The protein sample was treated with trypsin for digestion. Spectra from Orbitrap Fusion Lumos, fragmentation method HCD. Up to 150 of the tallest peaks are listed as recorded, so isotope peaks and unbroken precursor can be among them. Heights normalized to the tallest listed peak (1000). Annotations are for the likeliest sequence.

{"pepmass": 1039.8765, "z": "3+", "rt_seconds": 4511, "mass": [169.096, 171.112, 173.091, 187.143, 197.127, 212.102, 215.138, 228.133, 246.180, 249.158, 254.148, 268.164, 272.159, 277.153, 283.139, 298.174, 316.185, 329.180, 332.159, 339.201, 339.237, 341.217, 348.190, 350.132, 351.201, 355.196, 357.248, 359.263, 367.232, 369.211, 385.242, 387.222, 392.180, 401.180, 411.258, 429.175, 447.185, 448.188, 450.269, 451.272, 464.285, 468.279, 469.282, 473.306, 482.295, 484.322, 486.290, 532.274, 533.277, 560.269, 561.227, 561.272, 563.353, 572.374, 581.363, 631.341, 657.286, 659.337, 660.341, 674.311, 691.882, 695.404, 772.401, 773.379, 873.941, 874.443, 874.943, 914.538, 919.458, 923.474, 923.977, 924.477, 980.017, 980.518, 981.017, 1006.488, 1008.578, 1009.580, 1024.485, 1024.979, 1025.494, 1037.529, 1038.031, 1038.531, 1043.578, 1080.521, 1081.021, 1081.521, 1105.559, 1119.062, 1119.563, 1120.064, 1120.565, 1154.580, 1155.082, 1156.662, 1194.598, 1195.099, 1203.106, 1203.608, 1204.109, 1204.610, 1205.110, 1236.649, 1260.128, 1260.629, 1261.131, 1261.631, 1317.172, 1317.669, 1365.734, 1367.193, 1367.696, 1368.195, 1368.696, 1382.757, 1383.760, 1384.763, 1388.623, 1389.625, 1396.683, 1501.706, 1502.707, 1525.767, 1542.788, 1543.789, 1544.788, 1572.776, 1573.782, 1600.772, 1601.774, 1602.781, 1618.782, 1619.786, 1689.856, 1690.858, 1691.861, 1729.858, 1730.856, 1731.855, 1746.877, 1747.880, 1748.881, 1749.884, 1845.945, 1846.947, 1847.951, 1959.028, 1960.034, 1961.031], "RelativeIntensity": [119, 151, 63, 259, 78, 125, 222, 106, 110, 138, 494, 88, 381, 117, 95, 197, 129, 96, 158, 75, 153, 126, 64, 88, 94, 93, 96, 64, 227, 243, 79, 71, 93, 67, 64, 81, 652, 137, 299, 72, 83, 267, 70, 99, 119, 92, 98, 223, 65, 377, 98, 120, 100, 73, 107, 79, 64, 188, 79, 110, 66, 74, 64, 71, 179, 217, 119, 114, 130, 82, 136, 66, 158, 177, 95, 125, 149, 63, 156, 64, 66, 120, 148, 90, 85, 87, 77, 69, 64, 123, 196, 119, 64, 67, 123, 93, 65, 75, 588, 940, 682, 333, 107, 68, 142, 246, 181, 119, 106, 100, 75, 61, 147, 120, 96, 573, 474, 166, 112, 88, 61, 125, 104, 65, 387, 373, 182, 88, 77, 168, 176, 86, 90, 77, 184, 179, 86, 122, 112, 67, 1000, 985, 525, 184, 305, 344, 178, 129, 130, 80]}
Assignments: 169.096: PA internal | 171.112: b2 | 173.091: AT internal | 187.143: TI-CO internal | 197.127: TI-H2O internal | 212.102: NP internal | 215.138: TI internal | 228.133: LN internal | 246.180: y2 | 254.148: b3-H2O | 272.159: b3 | 283.139: NPA internal | 298.174: TIT-H2O internal | 316.185: TIT internal | 329.180: TLN internal | 332.159: PAY internal | 350.132: AYD internal | 357.248: a4 | 359.263: y3 | 367.232: b4-H2O | 385.242: b4 | 387.222: ATIT internal | 392.180: YDL internal | 447.185: PAYD internal | 448.188: PAYD internal 13C | 468.279: b5-H2O | 469.282: b5-H2O 13C | 473.306: y4 | 486.290: b5 | 560.269: PAYDL internal | 561.272: PAYDL internal 13C | 572.374: y5 | 581.363: b6-H2O | 659.337: PAYDLV internal | 660.341: PAYDLV internal 13C | 691.882: y12++ | 695.404: b7-H2O | 873.941: y15++ | 874.443: y15++ 13C | 874.943: y15++ 13C2 | 914.538: y8 | 923.474: y16++ | 923.977: y16++ 13C | 924.477: y16++ 13C2 | 980.017: y17++ | 980.518: y17++ 13C | 981.017: y17++ 13C2 | 1037.529: y18++ | 1038.031: y18++ 13C | 1038.531: y18++ 13C2 | 1043.578: y9 | 1119.062: y19++ | 1119.563: y19++ 13C | 1120.064: y19++ 13C2 | 1120.565: y19++ 13C3 | 1154.580: y20++ | 1155.082: y20++ 13C | 1156.662: y10 | 1194.598: y21-NH3++ | 1195.099: y21-NH3++ 13C | 1203.106: y21++ | 1203.608: y21++ 13C | 1204.109: y21++ 13C2 | 1204.610: y21++ 13C3 | 1260.128: y22++ | 1260.629: y22++ 13C | 1261.131: y22++ 13C2 | 1261.631: y22++ 13C3 | 1365.734: y12-NH3 | 1367.193: y24++ | 1367.696: y24++ 13C | 1368.195: y24++ 13C2 | 1368.696: y24++ 13C3 | 1382.757: y12 | 1383.760: y12 13C | 1384.763: y12 13C2 | 1525.767: y13-NH3 | 1542.788: y13 | 1543.789: y13 13C | 1544.788: y13 13C2 | 1689.856: y14 | 1690.858: y14 13C | 1691.861: y14 13C2 | 1729.858: y15-NH3 | 1730.856: y15-NH3 13C | 1731.855: y15-NH3 13C2 | 1746.877: y15 | 1747.880: y15 13C | 1748.881: y15 13C2 | 1749.884: y15 13C3 | 1845.945: y16 | 1846.947: y16 13C | 1847.951: y16 13C2 | 1959.028: y17 | 1960.034: y17 13C | 1961.031: y17 13C2
Putative IDs: {"VATITLNPAYDLVGFC[+57.0215]PEIERGEVNLVK": "99%"}
Formula: C140H225N35O43S
Monoisotopic mass: 3116.6216 Da
Bond coverage: 22 of 27
Order taken from the database: V1-A2, P17-E18, R21-E23, V27-K28